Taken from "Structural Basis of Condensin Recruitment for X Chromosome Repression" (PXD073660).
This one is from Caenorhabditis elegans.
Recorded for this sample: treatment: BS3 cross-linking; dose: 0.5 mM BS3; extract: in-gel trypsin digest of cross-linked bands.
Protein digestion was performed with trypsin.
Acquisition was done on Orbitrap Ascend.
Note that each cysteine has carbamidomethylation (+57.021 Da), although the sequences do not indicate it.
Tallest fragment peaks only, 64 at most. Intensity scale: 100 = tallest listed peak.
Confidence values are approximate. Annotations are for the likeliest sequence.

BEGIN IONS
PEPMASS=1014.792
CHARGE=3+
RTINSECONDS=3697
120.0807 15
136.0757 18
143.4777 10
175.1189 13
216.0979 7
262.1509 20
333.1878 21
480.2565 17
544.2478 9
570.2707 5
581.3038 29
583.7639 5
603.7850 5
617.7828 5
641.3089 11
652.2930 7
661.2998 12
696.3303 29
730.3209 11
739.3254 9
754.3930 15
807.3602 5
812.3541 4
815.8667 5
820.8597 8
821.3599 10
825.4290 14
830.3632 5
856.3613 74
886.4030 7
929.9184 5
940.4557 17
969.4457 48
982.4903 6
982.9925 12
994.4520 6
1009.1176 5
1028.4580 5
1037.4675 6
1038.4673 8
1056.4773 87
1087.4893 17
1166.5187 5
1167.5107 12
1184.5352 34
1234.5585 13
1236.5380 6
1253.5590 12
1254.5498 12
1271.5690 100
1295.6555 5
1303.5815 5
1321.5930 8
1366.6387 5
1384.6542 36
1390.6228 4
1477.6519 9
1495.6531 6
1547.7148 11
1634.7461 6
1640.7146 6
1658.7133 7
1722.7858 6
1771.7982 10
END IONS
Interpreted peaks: immonium F at 120.0807; immonium Y at 136.0757; y1 at 175.1189; internal SQ at 216.0979; y2 at 262.1509; y3 at 333.1878; y4 at 480.2565; b10++ at 544.2478; b5 at 570.2707; y5 at 581.3038; y10-H2O++ at 583.7639; b11++ at 617.7828; b6 at 641.3089; b12-H2O++ at 652.2930; b12++ at 661.2998; y6 at 696.3303; b14-H2O++ at 739.3254; b7 at 754.3930; b15-H2O++ at 820.8597; b15-H2O++ 13C at 821.3599; b8 at 825.4290; y7 at 856.3613; b16++ at 886.4030; b17++ at 929.9184; b9 at 940.4557; y8 at 969.4457; prec-NH3+++ at 1009.1176; b19-H2O++ at 1028.4580; b19++ at 1037.4675; y9-H2O at 1038.4673; y9 at 1056.4773; b10 at 1087.4893; y10-H2O at 1166.5187; y10-NH3 at 1167.5107; y10 at 1184.5352; b11 at 1234.5585; y11-H2O at 1253.5590; y11-NH3 at 1254.5498; y11 at 1271.5690; b12-H2O at 1303.5815; b12 at 1321.5930; y12-H2O at 1366.6387; y12 at 1384.6542; b13-H2O at 1390.6228; b14-H2O at 1477.6519; b14 at 1495.6531; y13 at 1547.7148; y14 at 1634.7461; b15-H2O at 1640.7146; b15 at 1658.7133; b16 at 1771.7982
Best candidate: MSTLHALADM(+15.99)FSSSYLSQSLCDTFASR - very high, 99%
Modifications: oxidation on M10; Formula: C129H200N34O45S3; Calculated monoisotopic mass: 3041.3569 Da; Cleavages seen: 22 of 26; Protein's organism: Caenorhabditis elegans; Residues the ladder does not order: M1-H5